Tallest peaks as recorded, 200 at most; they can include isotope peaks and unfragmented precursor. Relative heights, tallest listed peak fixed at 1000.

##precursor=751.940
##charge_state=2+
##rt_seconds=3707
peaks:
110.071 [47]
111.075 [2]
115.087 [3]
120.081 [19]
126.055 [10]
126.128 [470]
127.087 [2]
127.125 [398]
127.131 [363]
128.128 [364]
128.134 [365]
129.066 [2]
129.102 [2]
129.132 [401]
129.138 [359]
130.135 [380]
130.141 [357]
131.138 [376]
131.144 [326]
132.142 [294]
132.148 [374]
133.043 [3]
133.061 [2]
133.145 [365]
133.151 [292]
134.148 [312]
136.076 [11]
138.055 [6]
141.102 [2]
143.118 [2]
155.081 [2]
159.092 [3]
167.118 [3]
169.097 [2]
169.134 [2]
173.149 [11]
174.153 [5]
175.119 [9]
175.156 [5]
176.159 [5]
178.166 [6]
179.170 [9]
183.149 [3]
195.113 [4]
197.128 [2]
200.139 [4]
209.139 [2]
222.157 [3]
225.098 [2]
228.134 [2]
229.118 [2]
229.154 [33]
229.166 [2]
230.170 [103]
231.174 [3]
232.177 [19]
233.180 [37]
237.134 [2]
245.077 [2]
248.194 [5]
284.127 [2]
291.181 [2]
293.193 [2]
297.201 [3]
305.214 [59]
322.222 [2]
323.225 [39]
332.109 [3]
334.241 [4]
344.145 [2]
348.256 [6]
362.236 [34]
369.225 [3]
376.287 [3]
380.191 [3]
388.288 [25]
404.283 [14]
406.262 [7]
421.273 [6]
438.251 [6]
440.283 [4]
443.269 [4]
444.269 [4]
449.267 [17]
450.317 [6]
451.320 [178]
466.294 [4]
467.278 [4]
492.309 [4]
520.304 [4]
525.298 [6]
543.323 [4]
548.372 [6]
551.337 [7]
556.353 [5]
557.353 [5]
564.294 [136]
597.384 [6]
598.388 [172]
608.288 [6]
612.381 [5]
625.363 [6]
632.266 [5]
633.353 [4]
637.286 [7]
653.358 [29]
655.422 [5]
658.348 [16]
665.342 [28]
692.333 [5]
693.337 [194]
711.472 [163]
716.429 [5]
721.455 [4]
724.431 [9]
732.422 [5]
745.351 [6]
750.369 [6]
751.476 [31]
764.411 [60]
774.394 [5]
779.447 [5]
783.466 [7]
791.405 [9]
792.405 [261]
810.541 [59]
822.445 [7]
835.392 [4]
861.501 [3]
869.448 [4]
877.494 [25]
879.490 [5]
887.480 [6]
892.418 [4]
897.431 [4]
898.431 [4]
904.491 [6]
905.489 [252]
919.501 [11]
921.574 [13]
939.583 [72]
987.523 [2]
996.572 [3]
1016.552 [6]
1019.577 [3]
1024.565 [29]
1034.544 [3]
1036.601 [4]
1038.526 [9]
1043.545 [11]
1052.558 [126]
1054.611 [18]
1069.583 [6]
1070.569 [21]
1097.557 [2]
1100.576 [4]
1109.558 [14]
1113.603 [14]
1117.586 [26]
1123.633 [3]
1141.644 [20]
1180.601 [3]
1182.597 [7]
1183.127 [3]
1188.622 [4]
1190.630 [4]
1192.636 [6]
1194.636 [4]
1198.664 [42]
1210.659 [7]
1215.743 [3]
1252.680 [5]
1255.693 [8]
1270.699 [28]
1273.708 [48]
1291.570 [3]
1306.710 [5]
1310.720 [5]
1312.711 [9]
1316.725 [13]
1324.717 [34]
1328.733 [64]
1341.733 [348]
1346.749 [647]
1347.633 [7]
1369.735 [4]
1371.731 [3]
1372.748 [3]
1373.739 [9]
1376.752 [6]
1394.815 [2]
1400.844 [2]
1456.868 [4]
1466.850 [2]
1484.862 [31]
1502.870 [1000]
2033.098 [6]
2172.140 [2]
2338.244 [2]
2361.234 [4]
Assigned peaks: 451.320 is y(1), 598.388 is y(2), 711.472 is y(3), 810.541 is y(4), 939.583 is y(5), 1054.611 is y(6), 1141.644 is y(7), 362.236 is b(1), 449.267 is b(2), 564.294 is b(3), 693.337 is b(4), 792.405 is b(5), 905.489 is b(6), 1052.558 is b(7), 921.574 is y(5)-H2O, 1036.601 is y(6)-H2O, 1123.633 is y(7)-H2O, 774.394 is b(5)-H2O, 887.480 is b(6)-H2O, 1034.544 is b(7)-H2O, 334.241 is a(1), 421.273 is a(2), 665.342 is a(4), 764.411 is a(5), 877.494 is a(6), 1024.565 is a(7), 1502.870 is prec, 332.109 is internal-SDE, 344.145 is internal-DEV, 120.081 is immonium F, 305.214 is cleaved tag, 126.128 is reporter, 127.125 is reporter, 127.131 is reporter, 128.128 is reporter, 128.134 is reporter, 129.132 is reporter, 129.138 is reporter, 130.135 is reporter, 130.141 is reporter, 131.138 is reporter, 131.144 is reporter, 132.142 is reporter, 132.148 is reporter, 133.145 is reporter, 133.151 is reporter, 134.148 is reporter
Possible identities:
* [TMTpro]-GSDEVLFK[TMTpro] (99%)
Modifications: a TMTpro tag on the N-terminus and a TMTpro tag on K8
Matched intensity: 79%
Protein's organism: Rattus norvegicus
Order not shown by the fragments: none

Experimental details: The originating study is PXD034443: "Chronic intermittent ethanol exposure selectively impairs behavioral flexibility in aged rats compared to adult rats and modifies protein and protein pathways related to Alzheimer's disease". The biological material was derived from Rattus norvegicus. Experimental condition: material: hippocampus; time: young adult (8 weeks old at start); tmt mix: ethanol gavage and water gavage rats; fraction: 23. Peptides were produced with trypsin as the protease. The mass spectrometer was Q Exactive HF.